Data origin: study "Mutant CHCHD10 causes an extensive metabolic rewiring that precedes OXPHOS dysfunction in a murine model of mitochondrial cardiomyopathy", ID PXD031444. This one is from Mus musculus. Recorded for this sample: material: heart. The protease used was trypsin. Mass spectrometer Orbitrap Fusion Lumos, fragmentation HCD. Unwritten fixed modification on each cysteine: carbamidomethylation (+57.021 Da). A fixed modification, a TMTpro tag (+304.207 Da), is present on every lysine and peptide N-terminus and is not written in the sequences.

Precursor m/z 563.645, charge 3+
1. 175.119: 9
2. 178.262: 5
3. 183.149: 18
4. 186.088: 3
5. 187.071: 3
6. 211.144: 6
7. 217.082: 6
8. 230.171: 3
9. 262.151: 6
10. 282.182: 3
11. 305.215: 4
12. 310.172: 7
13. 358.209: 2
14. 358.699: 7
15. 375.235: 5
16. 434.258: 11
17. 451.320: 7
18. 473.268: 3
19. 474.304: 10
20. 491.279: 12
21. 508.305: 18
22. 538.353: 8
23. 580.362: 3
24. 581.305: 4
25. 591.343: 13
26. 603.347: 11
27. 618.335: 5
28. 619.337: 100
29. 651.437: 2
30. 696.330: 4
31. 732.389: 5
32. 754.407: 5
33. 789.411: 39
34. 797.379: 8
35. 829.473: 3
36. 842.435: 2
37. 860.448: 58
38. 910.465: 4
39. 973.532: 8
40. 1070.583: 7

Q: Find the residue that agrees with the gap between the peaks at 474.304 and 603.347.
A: The two peaks differ by 129.043; this matches glutamate (E), residue mass 129.043.

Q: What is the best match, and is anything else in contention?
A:
1. EGQPLAGEEVSIR: 99%

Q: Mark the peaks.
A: b3 at 619.337 | y8 at 860.448 | y7 at 789.411 | PL-CO internal at 183.149 | a3 at 591.343 | b2 at 491.279 | b1 at 434.258 | y5 at 603.347 | y4 at 474.304 | y1 at 175.119 | y9 at 973.532 | y10 at 1070.583 | PL internal at 211.144 | y6 at 732.389 | y3 at 375.235 | whole tag at 305.215 | b5 at 829.473 | GE internal at 187.071 | b2-H2O at 473.268 | PLA internal at 282.182 | GQ internal at 186.088 | y8-H2O at 842.435 | y3-NH3 at 358.209